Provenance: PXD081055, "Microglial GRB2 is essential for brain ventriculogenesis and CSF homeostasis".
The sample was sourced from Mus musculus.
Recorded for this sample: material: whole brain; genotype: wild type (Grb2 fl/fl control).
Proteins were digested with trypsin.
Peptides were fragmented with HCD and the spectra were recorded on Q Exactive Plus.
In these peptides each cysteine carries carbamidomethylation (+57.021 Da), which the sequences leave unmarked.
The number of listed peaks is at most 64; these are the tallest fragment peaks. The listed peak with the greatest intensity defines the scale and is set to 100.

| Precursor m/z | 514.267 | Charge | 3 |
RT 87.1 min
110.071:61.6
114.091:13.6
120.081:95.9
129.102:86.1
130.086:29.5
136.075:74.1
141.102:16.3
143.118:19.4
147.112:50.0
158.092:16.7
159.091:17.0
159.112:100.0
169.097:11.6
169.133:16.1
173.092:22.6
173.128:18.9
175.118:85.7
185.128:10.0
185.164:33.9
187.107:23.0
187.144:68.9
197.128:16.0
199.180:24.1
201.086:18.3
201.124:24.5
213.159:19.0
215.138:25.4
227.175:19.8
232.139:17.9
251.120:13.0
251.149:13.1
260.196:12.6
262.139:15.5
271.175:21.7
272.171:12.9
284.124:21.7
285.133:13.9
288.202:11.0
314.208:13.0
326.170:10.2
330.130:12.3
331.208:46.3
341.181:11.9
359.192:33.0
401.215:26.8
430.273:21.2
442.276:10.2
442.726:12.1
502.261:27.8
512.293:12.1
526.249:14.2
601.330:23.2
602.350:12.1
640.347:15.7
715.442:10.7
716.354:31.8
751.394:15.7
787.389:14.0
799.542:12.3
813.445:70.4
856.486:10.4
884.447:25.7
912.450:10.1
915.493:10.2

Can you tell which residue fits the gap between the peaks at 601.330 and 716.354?
Measured gap 115.024 versus residue mass 115.027: a match to aspartate (D).

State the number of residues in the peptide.
Number of residues: 14.

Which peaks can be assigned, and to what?
175.118 y1, 401.215 y3, 502.261 y4, 601.330 y5, 716.354 y6, 787.389 y7, 884.447 y8, 442.726 y8++, 201.086 b2, 330.130 b3, 158.092 y1-NH3, 526.249 b5-H2O, 173.092 a2

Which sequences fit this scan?
AEEITIPADVTPER
How sure: 0.99
Lower-ranked matches: nothing close

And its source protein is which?
Mitochondrial Rho GTPase 1 (Rhot1, Q8BG51), residues 50 to 63.

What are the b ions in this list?
b2 and b3.